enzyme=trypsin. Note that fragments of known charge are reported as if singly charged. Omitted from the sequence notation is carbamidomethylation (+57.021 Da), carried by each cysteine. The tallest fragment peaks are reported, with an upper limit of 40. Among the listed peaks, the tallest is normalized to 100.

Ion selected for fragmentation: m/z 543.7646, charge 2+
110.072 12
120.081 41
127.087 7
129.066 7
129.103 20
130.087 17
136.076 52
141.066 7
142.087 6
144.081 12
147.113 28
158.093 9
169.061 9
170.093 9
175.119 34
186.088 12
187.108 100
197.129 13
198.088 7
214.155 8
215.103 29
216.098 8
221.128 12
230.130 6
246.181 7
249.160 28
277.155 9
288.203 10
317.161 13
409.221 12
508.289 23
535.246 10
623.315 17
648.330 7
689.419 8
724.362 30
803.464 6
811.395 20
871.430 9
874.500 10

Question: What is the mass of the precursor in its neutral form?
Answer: The m/z less the proton mass (1.00728), all multiplied by 2, is 1085.515 Da.

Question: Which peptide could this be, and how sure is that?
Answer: GGTFTDVYAR
Assignment confidence: high, 99%
Close rivals: none in contention

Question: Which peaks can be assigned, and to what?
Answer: 175.12 = y1 +R | 409.22 = y3 +YA | 508.29 = y4 +V | 623.32 = y5 +D | 724.36 = y6 +T | 871.43 = y7 +F | 216.10 = b3 +GGT | 158.09 = y1-NH3 | 198.09 = b3-H2O | 120.08 = Imm-F | 136.08 = Imm-Y

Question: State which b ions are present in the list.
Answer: b3.